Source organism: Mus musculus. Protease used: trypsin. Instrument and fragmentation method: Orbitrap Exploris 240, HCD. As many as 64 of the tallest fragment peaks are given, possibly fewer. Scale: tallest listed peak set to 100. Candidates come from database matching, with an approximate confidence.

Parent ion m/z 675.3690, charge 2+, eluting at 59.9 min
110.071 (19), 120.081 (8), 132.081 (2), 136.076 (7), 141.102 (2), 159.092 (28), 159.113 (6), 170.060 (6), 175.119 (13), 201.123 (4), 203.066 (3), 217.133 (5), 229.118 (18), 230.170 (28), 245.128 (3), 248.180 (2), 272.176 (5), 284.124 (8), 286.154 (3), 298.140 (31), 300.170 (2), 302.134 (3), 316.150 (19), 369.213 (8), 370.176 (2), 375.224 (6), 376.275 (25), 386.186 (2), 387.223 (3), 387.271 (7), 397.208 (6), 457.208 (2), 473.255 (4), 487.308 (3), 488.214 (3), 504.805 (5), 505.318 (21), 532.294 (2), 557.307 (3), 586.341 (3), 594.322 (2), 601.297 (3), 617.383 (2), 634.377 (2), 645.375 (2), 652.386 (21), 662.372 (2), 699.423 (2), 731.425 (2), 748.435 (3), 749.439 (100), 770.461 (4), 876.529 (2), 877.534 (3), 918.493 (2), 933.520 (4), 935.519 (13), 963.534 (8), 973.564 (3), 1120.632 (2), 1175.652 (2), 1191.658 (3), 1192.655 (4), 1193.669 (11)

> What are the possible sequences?
IDSVWPFEK[+229.1629] (confidence 99%)

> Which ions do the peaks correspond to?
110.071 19 ?
120.081 8 immonium F
132.081 2 ?
136.076 7 ?
141.102 2 ?
159.092 28 immonium W
159.113 6 ?
170.060 6 ?
175.119 13 ?
201.123 4 a2
203.066 3 DS internal
217.133 5 PF-28 internal
229.118 18 b2
230.170 28 cleaved tag
245.128 3 PF internal
248.180 2 ?
272.176 5 ?
284.124 8 DSV-18 internal
286.154 3 VW internal
298.140 31 b3-18
300.170 2 ?
302.134 3 DSV internal
316.150 19 b3
369.213 8 ?
370.176 2 ?
375.224 6 y4^2
376.275 25 y1
386.186 2 ?
387.223 3 ?
387.271 7 ?
397.208 6 b4-18
457.208 2 ?
473.255 4 ?
487.308 3 y2-18
488.214 3 DSVW internal
504.805 5 ?
505.318 21 y2
532.294 2 ?
557.307 3 ?
586.341 3 ?
594.322 2 ?
601.297 3 b5
617.383 2 ?
634.377 2 y3-18
645.375 2 ?
652.386 21 y3
662.372 2 ?
699.423 2 ?
731.425 2 y4-18
748.435 3 ?
749.439 100 y4
770.461 4 ?
876.529 2 ?
877.534 3 ?
918.493 2 y5-17
933.520 4 ?
935.519 13 y5
963.534 8 ?
973.564 3 ?
1120.632 2 ?
1175.652 2 ?
1191.658 3 ?
1192.655 4 ?
1193.669 11 ?

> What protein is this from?
Synaptic vesicle membrane protein VAT-1 homolog (Vat1, Q62465), residues 371 to 379.

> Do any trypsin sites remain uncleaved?
None were missed.

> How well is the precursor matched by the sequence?
Calculation gives m/z 675.3688, hence an error of +0.3 ppm.